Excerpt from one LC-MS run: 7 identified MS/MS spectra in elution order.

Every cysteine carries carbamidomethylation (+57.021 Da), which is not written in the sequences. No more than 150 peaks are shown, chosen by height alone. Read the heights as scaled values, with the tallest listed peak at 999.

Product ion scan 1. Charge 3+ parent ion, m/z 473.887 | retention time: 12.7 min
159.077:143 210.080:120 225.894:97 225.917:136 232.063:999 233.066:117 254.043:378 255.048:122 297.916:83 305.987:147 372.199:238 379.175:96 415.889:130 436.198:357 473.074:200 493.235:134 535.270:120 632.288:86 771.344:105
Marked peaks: 379.175 (y3 +M(+15.99)GR) | 436.198 (y4 +G) | 535.270 (y5 +V) | 493.235 (y10 2+) | 159.077 (b2 +GT) | 771.344 (b8) | 372.199 (y4-CH4SO) | 632.288 (y6-NH3)
Suggested sequence: GTEFHAGANVGM(+15.99)GR 90%

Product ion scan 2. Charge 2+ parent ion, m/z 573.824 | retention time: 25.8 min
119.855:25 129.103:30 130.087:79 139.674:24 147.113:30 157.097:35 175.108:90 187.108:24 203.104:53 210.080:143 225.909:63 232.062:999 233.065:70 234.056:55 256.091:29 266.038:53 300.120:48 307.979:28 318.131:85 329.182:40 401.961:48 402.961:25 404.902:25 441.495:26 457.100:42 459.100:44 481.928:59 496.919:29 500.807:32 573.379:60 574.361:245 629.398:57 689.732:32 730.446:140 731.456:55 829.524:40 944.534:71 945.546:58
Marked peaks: 147.113 (y1 +K) | 629.398 (y6) | 730.446 (y7 +T) | 829.524 (y8 +V) | 944.534 (y9 +D) | 203.104 (b2 +TT) | 318.131 (b3 +D) | 129.103 (y1-H2O) | 130.087 (y1-NH3) | 300.120 (b3-H2O) | 175.108 (a2) | 329.182 (internal VTGA) | 731.456 (y7 13C)
Suggested sequence: TTDVTGAIQLK 99%

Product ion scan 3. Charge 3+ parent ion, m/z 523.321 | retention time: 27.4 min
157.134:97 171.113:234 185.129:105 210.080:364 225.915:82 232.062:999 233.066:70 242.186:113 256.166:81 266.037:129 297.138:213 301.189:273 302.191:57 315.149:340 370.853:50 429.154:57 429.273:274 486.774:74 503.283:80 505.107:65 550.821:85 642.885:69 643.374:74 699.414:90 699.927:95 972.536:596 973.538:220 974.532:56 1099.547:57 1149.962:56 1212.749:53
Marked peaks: 301.189 (y3 +PGK) | 503.283 (y5 +TT) | 972.536 (y10) | 486.774 (y10 2+) | 550.821 (y11 2+ +K) | 642.885 (y13 2+ +AL) | 171.113 (b2 +VA) | 256.166 (internal AIA) | 302.191 (y3 13C) | 973.538 (y10 13C) | 974.532 (y10 13C2)
Suggested sequence: VAIALKPTASITTPGK 90%

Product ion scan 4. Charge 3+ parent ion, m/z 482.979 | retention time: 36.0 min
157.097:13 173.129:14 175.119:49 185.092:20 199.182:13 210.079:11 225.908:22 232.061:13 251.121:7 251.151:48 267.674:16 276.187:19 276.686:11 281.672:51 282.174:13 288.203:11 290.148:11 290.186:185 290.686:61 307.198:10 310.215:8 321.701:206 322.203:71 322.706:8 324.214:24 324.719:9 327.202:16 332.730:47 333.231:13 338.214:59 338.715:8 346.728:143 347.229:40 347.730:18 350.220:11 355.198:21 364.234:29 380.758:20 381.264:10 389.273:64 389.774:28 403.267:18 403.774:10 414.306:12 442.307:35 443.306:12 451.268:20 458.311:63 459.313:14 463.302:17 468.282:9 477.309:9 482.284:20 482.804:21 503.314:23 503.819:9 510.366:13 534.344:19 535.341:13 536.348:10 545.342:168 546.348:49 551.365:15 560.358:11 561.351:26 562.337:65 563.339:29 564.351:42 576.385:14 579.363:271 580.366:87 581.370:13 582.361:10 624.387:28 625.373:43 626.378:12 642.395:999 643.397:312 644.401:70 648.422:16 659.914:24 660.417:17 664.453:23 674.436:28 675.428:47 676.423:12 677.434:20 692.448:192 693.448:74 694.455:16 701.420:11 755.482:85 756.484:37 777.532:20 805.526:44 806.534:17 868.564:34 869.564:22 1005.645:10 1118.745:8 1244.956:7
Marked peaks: 175.119 (y1 +R) | 288.203 (y2 +L) | 458.311 (y4 +GI) | 545.342 (y5 +S) | 642.395 (y6 +P) | 321.701 (y6 2+) | 755.482 (y7 +I) | 868.564 (y8 +L) | 503.314 (y9 2+ +H) | 659.914 (y12 2+ +TVL) | 442.307 (b4) | 579.363 (b5 +H) | 290.186 (b5 2+) | 692.448 (b6 +L) | 346.728 (b6 2+) | 805.526 (b7 +I) | 403.267 (b7 2+) | 624.387 (y6-H2O) | 625.373 (y6-NH3) | 561.351 (b5-H2O) | 562.337 (b5-NH3) | 281.672 (b5-NH3 2+) | 674.436 (b6-H2O) | 338.214 (b6-NH3 2+) | 414.306 (a4) | 551.365 (a5) | 664.453 (a6) | 777.532 (a7) | 157.097 (internal PS-CO) | 185.092 (internal PS) | 251.151 (internal LH) | 350.220 (internal VLH) | 355.198 (internal IPSG) | 364.234 (internal LHL) | 451.268 (internal TVLH) | 463.302 (internal VLHL) | 468.282 (internal PSGIL) | 282.174 (b5-NH3 2+ 13C) | 290.686 (b5 2+ 13C) | 322.203 (y6 2+ 13C) | 322.706 (y6 2+ 13C2) | 338.715 (b6-NH3 2+ 13C) | 347.229 (b6 2+ 13C) | 347.730 (b6 2+ 13C2) | 443.306 (b4 13C) | 459.313 (y4 13C) | 503.819 (y9 2+ 13C) | 546.348 (y5 13C) | 563.339 (b5-NH3 13C) | 580.366 (b5 13C) | 581.370 (b5 13C2) | 626.378 (y6-NH3 13C) | 643.397 (y6 13C) | 644.401 (y6 13C2) | 660.417 (y12 2+ 13C) | 693.448 (b6 13C) | 694.455 (b6 13C2) | 756.484 (y7 13C) | 806.534 (b7 13C) | 869.564 (y8 13C)
Suggested sequence: KTVLHLIPSGILR 99%

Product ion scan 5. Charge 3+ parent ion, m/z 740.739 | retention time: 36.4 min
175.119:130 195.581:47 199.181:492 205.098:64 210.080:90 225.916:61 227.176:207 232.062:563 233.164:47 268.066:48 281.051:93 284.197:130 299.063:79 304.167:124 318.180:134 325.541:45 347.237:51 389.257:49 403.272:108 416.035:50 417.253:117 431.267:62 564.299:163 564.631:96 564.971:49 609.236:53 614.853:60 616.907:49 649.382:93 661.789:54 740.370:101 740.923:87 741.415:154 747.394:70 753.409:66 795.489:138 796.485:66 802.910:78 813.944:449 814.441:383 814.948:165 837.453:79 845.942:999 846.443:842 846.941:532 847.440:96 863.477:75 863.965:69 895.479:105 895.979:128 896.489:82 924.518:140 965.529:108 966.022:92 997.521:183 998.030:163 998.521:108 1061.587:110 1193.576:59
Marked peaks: 175.119 (y1 +R) | 795.489 (y7) | 924.518 (y8 +E) | 1061.587 (y9 +H) | 845.942 (y15 2+) | 895.479 (y16 2+ +V) | 997.521 (y18 2+ +GF) | 227.176 (b2 +II) | 284.197 (b3 +G) | 431.267 (b4 +F) | 813.944 (y15-CH4SO 2+) | 863.477 (y16-CH4SO 2+) | 965.529 (y18-CH4SO 2+) | 199.181 (a2) | 403.272 (a4) | 205.098 (internal GF) | 304.167 (internal GFV) | 318.180 (internal IGF) | 417.253 (internal IGFV) | 796.485 (y7 13C) | 814.441 (y15-CH4SO 2+ 13C) | 814.948 (y15-CH4SO 2+ 13C2) | 846.443 (y15 2+ 13C) | 846.941 (y15 2+ 13C2) | 847.440 (y15 2+ 13C3) | 895.979 (y16 2+ 13C) | 966.022 (y18-CH4SO 2+ 13C) | 998.030 (y18 2+ 13C)
Suggested sequence: IIGFVPTM(+15.99)GNLHEGHLTLVR 90%

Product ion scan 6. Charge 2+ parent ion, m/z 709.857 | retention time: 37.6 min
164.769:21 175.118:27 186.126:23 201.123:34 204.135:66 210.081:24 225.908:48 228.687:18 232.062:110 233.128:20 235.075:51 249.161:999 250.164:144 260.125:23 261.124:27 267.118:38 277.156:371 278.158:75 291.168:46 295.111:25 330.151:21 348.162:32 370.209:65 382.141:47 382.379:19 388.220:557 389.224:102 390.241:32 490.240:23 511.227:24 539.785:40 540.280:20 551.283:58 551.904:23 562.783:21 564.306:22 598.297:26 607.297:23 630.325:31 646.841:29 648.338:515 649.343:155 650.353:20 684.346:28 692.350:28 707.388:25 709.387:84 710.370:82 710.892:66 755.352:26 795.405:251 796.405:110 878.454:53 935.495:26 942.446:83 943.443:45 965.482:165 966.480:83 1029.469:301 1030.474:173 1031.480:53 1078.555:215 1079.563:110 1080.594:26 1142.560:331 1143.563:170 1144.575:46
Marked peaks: 204.135 (y2 +GK) | 291.168 (y3 +S) | 388.220 (y4 +P) | 551.283 (y5 +Y) | 648.338 (y6 +P) | 795.405 (y7 +F) | 942.446 (y8 +M(+15.99)) | 1029.469 (y9 +S) | 1142.560 (y10 +L) | 277.156 (b2 +YI) | 390.241 (b3 +L) | 186.126 (y2-H2O) | 370.209 (y4-H2O) | 630.325 (y6-H2O) | 965.482 (y9-CH4SO) | 1078.555 (y10-CH4SO) | 562.783 (y10-H2O 2+) | 249.161 (a2) | 201.123 (internal LS) | 233.128 (internal PY-CO) | 235.075 (internal SM(+15.99)) | 261.124 (internal PY) | 267.118 (internal M(+15.99)F-CO) | 295.111 (internal M(+15.99)F) | 330.151 (internal LSM(+15.99)-H2O) | 348.162 (internal LSM(+15.99)) | 250.164 (a2 13C) | 278.158 (b2 13C) | 389.224 (y4 13C) | 649.343 (y6 13C) | 796.405 (y7 13C) | 943.443 (y8 13C) | 966.480 (y9-CH4SO 13C) | 1030.474 (y9 13C) | 1031.480 (y9 13C2) | 1079.563 (y10-CH4SO 13C) | 1143.563 (y10 13C) | 1144.575 (y10 13C2)
Suggested sequence: YILSM(+15.99)FPYPSGK 99%

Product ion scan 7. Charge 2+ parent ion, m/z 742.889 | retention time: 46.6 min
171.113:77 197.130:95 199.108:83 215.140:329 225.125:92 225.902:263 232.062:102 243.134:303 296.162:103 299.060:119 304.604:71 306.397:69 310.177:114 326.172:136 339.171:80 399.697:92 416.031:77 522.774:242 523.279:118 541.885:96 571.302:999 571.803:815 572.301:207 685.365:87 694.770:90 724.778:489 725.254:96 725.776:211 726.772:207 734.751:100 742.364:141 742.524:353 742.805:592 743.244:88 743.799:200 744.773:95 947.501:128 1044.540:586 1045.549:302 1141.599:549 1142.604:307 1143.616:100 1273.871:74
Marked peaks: 310.177 (y2 +YK) | 947.501 (y7) | 1044.540 (y8 +P) | 522.774 (y8 2+) | 1141.599 (y9 +P) | 571.302 (y9 2+) | 243.134 (b2 +EL) | 225.125 (b2-H2O) | 326.172 (b3-H2O) | 215.140 (a2) | 171.113 (internal TP-CO) | 199.108 (internal TP) | 296.162 (internal TPP) | 523.279 (y8 2+ 13C) | 571.803 (y9 2+ 13C) | 572.301 (y9 2+ 13C2) | 1045.549 (y8 13C) | 1142.604 (y9 13C) | 1143.616 (y9 13C2)
Suggested sequence: ELTPPTFELFYK 90%

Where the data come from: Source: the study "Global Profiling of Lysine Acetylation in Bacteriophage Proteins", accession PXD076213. The study profiles lysine acetylation across the proteome of the Acinetobacter baumannii phage vB_AbaM_DLP3. It compares purified phage particles with phage-infected host cells sampled 15 minutes after infection, and tests several protein solubilisation methods (urea, RapiGest, deoxycholate) to improve coverage. Cleavage enzyme: trypsin. Precursors were fragmented using HCD; instrument: Q Exactive HF.